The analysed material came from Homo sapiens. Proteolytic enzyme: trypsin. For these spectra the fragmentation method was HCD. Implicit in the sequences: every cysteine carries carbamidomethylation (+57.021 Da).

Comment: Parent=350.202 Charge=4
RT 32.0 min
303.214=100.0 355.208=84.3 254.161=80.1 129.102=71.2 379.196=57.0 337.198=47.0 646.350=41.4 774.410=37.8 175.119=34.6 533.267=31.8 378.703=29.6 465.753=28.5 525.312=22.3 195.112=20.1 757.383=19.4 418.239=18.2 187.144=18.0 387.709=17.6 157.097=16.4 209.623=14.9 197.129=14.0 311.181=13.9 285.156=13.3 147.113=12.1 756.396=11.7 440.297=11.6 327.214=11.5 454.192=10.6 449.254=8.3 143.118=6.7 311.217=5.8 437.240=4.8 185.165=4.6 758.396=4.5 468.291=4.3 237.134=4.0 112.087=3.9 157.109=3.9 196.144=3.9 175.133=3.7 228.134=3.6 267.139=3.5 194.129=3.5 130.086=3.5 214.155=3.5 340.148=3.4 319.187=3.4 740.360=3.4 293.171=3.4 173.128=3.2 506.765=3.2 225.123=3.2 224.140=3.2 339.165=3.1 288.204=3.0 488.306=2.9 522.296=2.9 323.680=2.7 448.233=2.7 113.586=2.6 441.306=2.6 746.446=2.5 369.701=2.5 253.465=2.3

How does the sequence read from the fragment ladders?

The precursor at m/z 350.202 with charge 4+ has a neutral mass of 1396.779 Da.

The y-ion series, read from the C-terminus, with a start of 19.018 (water plus a proton):
y1 175.119: +156.101 = R
y2 303.214: +128.095 = K
y3 418.239: +115.025 = D
y4 533.267: +115.028 = D
y5 646.350: +113.083 = L/I
y6 774.410: +128.060 = Q
What remains between the final y ion and the whole peptide (MH+)? 623.38 = an unassigned stretch

b series, N-terminal end first, starting from the mass of a proton (1.007):
b2 254.161: +253.154 = a gap consistent with P + R
b3 355.208: +101.047 = T
b4 468.291: +113.083 = L/I
b5 525.312: +57.021 = G

From b 525.312, y 774.410 and the neutral mass: 99.07 = V

Combined: (253.154 Da)TLGVQLDDKR. These steps give only the mass of each gap. I and L are not distinguished.

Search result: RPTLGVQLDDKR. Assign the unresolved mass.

The gap of 253.154 is RP, calculated 253.154.
Whole peptide: calculated 1396.779 Da, measured 1396.779.

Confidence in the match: 0.99
Identified fragments: 112.087 -> R-NH3 immonium; 129.102 -> internal GV-CO; 157.097 -> internal GV; 157.109 -> y(1)-H2O; 175.119 -> y(1); 209.623 -> y(3)++; 228.134 -> internal VQ; 237.134 -> b(2)-NH3; 254.161 -> b(2); 267.139 -> y(4)++; 285.156 -> internal GVQ; 303.214 -> y(2); 323.680 -> y(5)++; 327.214 -> a(3); 337.198 -> b(3)-H2O; 355.208 -> b(3); 378.703 -> y(6)-H2O++; 379.196 -> y(6)-NH3++; 387.709 -> y(6)++; 418.239 -> y(3); 437.240 -> y(7)++; 440.297 -> a(4); 465.753 -> y(8)++; 468.291 -> b(4); 522.296 -> y(9)++; 525.312 -> b(5); 533.267 -> y(4); 646.350 -> y(5); 756.396 -> y(6)-H2O; 757.383 -> y(6)-NH3; 774.410 -> y(6)